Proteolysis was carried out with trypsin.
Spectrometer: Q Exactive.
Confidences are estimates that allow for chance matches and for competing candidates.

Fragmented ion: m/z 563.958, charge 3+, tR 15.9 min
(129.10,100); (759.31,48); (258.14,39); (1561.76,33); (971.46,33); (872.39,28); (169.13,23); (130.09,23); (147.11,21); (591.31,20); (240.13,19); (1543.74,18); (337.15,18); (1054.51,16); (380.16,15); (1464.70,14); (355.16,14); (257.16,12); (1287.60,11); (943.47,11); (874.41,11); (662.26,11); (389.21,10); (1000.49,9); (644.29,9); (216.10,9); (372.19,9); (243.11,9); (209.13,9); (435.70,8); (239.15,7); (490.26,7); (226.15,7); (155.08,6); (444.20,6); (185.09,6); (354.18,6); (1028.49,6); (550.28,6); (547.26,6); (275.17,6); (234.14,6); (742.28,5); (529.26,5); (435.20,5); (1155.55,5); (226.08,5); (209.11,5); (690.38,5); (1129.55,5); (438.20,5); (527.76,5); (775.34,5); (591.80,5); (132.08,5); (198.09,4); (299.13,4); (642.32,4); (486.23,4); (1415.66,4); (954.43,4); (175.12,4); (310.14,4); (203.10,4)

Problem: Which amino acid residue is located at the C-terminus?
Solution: It is lysine (K).

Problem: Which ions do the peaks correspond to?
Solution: 129.10 is y1-H2O | 130.09 is y1-NH3 | 147.11 is y1 | 209.13 is b2-NH3 | 226.15 is b2 | 257.16 is y2-H2O | 258.14 is y2-NH3 | 275.17 is y2 | 372.19 is y3-NH3 | 389.21 is y3 | 435.20 is b8-H2O^2+ | 435.70 is b8-NH3^2+ | 444.20 is b8^2+ | 490.26 is y4 | 529.26 is internal PGMSR | 550.28 is b10^2+ | 591.31 is y5 | 591.80 is b11-H2O^2+ | 642.32 is b12-H2O^2+ | 644.29 is internal PGMSRD | 690.38 is y6 | 1000.49 is b9 | 1464.70 is y13 | 1543.74 is b14 | 1561.76 is y14

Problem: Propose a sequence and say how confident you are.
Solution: KPGMSRDDLVTTNQK
P(correct): 0.99
Also possible: -

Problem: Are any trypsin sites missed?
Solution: Missed sites: 1, after R6.

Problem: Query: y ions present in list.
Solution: y1, y2, y3, y4, y5, y6, y13 and y14.

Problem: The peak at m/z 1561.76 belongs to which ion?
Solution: The peak at m/z 1561.76 comes from y14, that is, the last 14 residues (PGMSRDDLVTTNQK), charge 1+.